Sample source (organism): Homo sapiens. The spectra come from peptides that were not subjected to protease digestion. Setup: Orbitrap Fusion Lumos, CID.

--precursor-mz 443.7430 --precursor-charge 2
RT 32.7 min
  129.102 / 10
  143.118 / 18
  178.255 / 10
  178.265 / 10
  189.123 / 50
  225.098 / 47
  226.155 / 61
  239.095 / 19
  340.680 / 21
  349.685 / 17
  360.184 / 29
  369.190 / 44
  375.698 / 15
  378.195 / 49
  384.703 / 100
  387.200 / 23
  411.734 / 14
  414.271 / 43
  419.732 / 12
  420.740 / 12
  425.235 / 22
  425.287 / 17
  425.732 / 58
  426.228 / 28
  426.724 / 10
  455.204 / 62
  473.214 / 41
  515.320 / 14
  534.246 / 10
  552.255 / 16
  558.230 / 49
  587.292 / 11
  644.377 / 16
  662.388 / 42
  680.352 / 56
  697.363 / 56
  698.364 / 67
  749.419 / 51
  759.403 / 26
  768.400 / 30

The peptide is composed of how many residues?
It has 8 residues.

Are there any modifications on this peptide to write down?
No, nothing to report.

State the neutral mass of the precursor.
M = (m/z − 1.00728) × 2 = 885.471 Da.

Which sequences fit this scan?
HSFTPKGI 99%

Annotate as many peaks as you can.
- 189.123: y2
- 225.098: b2
- 226.155: internal-PK
- 340.680: b6-H2O^2
- 349.685: b6^2
- 369.190: b7-H2O^2
- 378.195: b7^2
- 414.271: y4
- 455.204: b4-H2O
- 473.214: b4
- 515.320: y5
- 552.255: b5-H2O
- 644.377: y6-H2O
- 662.388: y6
- 680.352: b6-H2O
- 698.364: b6
- 749.419: y7

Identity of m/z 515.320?
It is y5 at m/z 515.320: the last 5 residues (TPKGI), charge 1+.

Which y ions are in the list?
y2, y4, y5, y6 and y7.

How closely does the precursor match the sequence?
Theoretical m/z = 443.7427, thus error = +0.7 ppm.

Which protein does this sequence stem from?
Membrane-spanning 4-domains subfamily A member 7 (MS4A7, Q9GZW8), residues 12 to 19.